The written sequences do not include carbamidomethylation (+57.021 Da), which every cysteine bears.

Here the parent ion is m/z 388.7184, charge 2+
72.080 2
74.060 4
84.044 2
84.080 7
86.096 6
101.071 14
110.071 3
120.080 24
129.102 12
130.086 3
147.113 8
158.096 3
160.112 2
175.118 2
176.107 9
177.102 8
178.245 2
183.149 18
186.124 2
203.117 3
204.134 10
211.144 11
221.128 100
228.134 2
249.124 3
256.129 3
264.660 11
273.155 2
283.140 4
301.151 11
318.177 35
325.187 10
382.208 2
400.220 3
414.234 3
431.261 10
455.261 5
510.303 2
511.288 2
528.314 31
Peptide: TFPINGK - secure
Molecular formula: C36H57N9O10; Calculated mass: 775.4228 Da; Intensity explained: 83%; Precursor neutral mass: 775.422 Da
Peak annotations:
72.080 2 unknown
74.060 4 a1
84.044 2 unknown
84.080 7 K-NH3 immonium
86.096 6 L/I immonium
101.071 14 unknown
110.071 3 unknown
120.080 24 F immonium
129.102 12 y1-H2O
130.086 3 y1-NH3
147.113 8 y1
158.096 3 unknown
160.112 2 unknown
175.118 2 unknown
176.107 9 unknown
177.102 8 unknown
178.245 2 unknown
183.149 18 int(PI-CO)
186.124 2 y2-H2O
203.117 3 unknown
204.134 10 y2
211.144 11 int(PI)
221.128 100 a2
228.134 2 int(IN)
249.124 3 b2
256.129 3 unknown
264.660 11 y5++
273.155 2 unknown
283.140 4 unknown
301.151 11 y3-NH3
318.177 35 y3
325.187 10 int(PIN)
382.208 2 int(PING)
400.220 3 unknown
414.234 3 y4-NH3
431.261 10 y4
455.261 5 unknown
510.303 2 unknown
511.288 2 y5-NH3
528.314 31 y5

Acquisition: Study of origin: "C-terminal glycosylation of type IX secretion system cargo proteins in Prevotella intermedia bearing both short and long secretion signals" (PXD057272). The sample is from Prevotella intermedia ATCC 25611 = DSM 20706. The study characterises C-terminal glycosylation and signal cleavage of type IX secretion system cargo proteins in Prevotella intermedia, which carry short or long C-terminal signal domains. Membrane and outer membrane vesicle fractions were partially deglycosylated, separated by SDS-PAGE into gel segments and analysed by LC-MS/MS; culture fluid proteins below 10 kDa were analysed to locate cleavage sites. Recorded for this sample: strain: ATCC 25611; medium: brain-heart infusion and tryptic soy broth with hemin, vitamin K and cysteine; time: 24 h growth. Digest: trypsin. Run on Orbitrap Fusion Lumos.